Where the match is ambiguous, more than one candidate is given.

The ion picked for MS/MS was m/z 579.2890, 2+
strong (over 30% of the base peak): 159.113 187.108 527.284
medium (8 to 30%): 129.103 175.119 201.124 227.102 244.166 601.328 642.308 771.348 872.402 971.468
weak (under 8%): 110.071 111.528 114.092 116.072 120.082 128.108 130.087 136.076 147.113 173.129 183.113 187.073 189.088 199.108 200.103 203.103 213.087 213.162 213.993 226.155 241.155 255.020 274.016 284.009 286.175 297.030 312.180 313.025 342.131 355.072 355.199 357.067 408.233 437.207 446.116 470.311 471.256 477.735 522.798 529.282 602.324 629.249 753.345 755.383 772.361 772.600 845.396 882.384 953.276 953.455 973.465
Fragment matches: y1 +K at 147.113, y2 +P at 244.166, y5 +GPE at 527.284, y6 +D at 642.308, y7 +E at 771.348, y8 +T at 872.402, y9 +V at 971.468, b2 +SV at 187.108, b3 +V at 286.175, y1-H2O at 129.103, y1-NH3 at 130.087, y2-H2O at 226.155, y3-H2O at 355.199, y7-H2O at 753.345, y9-H2O at 953.455, a2 at 159.113, int VT-CO at 173.129, int VT-H2O at 183.113, int PE-CO at 199.108, int VT at 201.124, int PE at 227.102
Sequence: SVVTEDGPEPK - firm
Modifications: none
Molecular formula: C49H80N12O20
Monoisotopic mass: 1156.5612 Da
Precursor mass error: +2.0 ppm
Explained intensity: 75%
Bonds covered: 7 of 10
From protein: Zinc finger protein 232 (ZNF232, Q9UNY5)
Organism: Homo sapiens
Residues whose order the peaks leave open: S1-V2, G7-E9

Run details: Sample source (organism): Homo sapiens. Spectra were acquired by HCD fragmentation.